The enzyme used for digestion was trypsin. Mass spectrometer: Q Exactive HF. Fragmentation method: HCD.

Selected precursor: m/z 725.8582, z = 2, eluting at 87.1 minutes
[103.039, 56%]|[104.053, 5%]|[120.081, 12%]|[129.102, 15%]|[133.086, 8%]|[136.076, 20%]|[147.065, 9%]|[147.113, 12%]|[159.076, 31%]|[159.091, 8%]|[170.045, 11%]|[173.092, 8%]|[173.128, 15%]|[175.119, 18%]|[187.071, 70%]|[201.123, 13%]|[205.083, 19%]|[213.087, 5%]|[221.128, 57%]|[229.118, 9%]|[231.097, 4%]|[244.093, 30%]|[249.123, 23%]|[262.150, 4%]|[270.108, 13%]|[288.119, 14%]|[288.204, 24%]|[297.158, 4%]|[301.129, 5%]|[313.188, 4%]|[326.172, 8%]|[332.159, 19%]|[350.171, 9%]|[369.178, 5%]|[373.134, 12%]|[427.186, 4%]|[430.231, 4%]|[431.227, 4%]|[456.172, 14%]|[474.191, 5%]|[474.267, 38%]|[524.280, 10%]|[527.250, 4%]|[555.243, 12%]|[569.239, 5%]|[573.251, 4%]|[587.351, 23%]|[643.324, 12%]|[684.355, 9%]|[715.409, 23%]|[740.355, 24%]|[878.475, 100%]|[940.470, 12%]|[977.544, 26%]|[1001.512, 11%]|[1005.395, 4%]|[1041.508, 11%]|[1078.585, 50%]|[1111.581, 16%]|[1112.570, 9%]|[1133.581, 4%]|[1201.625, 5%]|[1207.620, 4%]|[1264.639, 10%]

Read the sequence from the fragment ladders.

The 2+ precursor at m/z 725.8582 corresponds to a neutral mass of 1449.702 Da.

y series (read from the C-terminus; start 19.018, water plus a proton):
y1 175.119: +156.101 = R
y2 288.204: +113.085 = L/I
y 474.267: +186.063 = a gap (could be W, or A + D, or E + G, in either order)
y 587.351: +113.084 = L/I
y 715.409: +128.058 = Q
y 878.475: +163.066 = Y
y 977.544: +99.069 = V
y 1078.585: +101.041 = T
y 1207.620: +129.035 = E
y 1264.639: +57.019 = G
How far from the last y ion to MH+? 186.07 = a gap (could be W, or A + D, or E + G, in either order)

b series, N-terminal end first, starting from the mass of a proton (1.007):
b 187.071: +186.064 = a gap (could be W, or A + D, or E + G, in either order)
b 244.093: +57.022 = G
b 373.134: +129.041 = E
b 573.251: +200.117 = a gap (could be L/I + S, or T + V, in either order)

Result: <186.064>GETVYQL<186.063>LR, incomplete where a mass is shown. Mass does not tell L from I, so L stands for either.

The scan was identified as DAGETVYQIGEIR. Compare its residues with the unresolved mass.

186.064: DA, 186.064 by calculation
186.063: GE, 186.064 by calculation
The whole peptide comes to 1449.710 Da, against 1449.702 measured.

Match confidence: good
What each peak is: 175.12 is y1 +R, 288.20 is y2 +I, 474.27 is y4 +GE, 587.35 is y5 +I, 715.41 is y6 +Q, 878.48 is y7 +Y, 977.54 is y8 +V, 1078.59 is y9 +T, 1207.62 is y10 +E, 1264.64 is y11 +G, 187.07 is b2 +DA, 244.09 is b3 +G, 373.13 is b4 +E, 573.25 is b6 +TV, 431.23 is y7-NH3^2+, 456.17 is b5-H2O, 555.24 is b6-H2O, 159.08 is a2, 173.13 is int. TV-CO, 201.12 is int. TV, 213.09 is int. ET-H2O, 231.10 is int. ET, 270.11 is int. GET-H2O, 288.12 is int. GET, 136.08 is imm. Y